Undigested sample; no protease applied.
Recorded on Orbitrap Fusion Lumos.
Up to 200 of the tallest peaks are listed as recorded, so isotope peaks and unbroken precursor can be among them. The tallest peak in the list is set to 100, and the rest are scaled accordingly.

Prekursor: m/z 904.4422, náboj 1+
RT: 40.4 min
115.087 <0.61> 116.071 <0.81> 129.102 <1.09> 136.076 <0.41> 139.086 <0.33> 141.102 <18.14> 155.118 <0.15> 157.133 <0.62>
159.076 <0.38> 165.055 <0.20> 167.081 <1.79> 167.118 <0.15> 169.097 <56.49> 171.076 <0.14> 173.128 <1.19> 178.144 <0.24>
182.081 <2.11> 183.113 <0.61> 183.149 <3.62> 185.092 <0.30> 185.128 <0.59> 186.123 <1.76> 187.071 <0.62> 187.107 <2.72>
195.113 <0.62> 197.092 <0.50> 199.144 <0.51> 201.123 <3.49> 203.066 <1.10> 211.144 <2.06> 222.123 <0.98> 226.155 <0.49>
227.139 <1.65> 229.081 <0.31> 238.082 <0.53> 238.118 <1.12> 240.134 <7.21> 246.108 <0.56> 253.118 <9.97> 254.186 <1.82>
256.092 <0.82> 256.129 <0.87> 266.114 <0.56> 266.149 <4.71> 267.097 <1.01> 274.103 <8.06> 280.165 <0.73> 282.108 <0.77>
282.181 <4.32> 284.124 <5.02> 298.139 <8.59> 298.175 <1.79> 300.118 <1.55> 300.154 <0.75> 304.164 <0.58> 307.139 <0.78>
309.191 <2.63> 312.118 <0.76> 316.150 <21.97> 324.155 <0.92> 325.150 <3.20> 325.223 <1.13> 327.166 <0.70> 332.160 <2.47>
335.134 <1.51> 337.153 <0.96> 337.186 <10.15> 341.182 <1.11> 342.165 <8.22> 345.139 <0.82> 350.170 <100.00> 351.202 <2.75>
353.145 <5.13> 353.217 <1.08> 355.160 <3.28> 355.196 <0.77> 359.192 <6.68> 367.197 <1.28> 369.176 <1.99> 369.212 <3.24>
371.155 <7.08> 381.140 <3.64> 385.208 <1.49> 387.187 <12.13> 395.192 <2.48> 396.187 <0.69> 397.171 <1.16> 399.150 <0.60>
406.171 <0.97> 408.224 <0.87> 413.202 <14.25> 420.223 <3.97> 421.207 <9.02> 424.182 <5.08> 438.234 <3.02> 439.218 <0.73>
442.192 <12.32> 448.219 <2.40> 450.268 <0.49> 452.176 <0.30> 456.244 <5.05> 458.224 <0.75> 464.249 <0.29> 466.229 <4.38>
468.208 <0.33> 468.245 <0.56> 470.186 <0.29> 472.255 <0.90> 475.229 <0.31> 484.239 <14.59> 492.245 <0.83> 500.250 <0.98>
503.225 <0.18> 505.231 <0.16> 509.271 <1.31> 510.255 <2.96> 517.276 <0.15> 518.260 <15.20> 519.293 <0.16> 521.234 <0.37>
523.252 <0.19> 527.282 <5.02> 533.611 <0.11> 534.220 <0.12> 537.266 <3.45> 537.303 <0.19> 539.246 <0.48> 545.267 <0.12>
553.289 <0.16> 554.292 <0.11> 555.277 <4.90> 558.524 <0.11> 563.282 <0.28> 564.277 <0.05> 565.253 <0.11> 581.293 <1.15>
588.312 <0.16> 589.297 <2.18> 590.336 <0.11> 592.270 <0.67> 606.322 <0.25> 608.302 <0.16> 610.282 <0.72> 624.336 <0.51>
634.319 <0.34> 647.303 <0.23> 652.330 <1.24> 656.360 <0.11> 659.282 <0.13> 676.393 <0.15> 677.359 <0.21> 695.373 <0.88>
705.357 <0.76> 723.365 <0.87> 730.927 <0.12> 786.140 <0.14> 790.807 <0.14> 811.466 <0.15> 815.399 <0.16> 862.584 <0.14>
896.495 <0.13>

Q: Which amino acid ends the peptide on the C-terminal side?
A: Tyrosine (Y)

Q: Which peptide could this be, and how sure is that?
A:
#1 ISDAPAPAY [high, 99%]

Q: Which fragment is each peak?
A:
y3 350.170
internal AP 169.097
b3 316.150
internal AP-CO 141.102
y5 518.260
b5 484.239
b4 387.187
internal APAP 337.186
y2 253.118
y4 421.207
internal SDA 274.103
internal APA 240.134
internal SDAP 371.155
a4 359.192
a5 456.244
internal DAP 284.124
a6 527.282
b6 555.277
internal PAP 266.149
b5-H2O 466.229
b2 201.123
b6-H2O 537.266
internal DAPA 355.160
y3-H2O 332.160
y6 589.297
y1 182.081
b4-H2O 369.176
b7 652.330
a2 173.128
internal SD 203.066
a8 695.373
b8 723.365
internal SDA-H2O 256.092
b8-H2O 705.357
internal DA 187.071
a7 624.336
immonium Y 136.076
internal DA-CO 159.076
b7-H2O 634.319

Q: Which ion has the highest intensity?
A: The ion at m/z 350.170 is y3, corresponding to the last 3 residues (PAY), charge 1+.

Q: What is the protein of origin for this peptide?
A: Receptor expression-enhancing protein 4 (REEP4, Q9H6H4), residues 159 to 167.

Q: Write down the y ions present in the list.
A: y1, y2, y3, y4, y5 and y6.

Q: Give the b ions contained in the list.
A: b2, b3, b4, b5, b6, b7 and b8.